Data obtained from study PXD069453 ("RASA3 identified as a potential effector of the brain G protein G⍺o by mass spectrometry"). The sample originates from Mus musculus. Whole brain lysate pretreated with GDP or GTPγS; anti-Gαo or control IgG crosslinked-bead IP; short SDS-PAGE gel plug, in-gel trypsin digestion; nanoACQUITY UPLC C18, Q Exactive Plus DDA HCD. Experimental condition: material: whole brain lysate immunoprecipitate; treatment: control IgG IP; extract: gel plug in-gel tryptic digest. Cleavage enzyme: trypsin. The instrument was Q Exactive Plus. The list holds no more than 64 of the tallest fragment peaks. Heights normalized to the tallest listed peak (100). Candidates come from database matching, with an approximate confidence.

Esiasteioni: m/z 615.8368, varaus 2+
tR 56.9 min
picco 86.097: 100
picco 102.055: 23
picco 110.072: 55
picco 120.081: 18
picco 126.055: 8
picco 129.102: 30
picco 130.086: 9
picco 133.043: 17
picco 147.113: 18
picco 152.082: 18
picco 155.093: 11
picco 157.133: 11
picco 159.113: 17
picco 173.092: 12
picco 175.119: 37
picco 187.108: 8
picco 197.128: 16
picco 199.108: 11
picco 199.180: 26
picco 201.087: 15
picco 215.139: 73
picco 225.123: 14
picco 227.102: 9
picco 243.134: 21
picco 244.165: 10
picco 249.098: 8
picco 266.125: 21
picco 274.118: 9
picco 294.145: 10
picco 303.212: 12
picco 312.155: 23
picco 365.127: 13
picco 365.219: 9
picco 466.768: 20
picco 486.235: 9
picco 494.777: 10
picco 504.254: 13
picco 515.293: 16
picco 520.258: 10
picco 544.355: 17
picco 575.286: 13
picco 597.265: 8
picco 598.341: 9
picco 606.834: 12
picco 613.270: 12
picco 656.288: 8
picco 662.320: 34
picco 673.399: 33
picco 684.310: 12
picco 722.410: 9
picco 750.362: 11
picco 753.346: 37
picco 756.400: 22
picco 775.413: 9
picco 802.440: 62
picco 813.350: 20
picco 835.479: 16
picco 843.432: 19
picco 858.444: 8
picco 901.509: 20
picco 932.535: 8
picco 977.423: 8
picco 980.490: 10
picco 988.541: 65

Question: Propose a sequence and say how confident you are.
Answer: ELSVEEQIKR [0.99]

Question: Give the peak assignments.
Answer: {"86.097": "immonium L/I", "102.055": "a1", "159.113": "internal SV-CO", "175.119": "y1", "187.108": "internal SV", "215.139": "a2", "225.123": "b2-H2O", "243.134": "b2", "303.212": "y2", "312.155": "b3-H2O", "494.777": "y8^2", "544.355": "y4", "606.834": "prec-H2O^2", "673.399": "y5", "802.440": "y6", "901.509": "y7", "988.541": "y8"}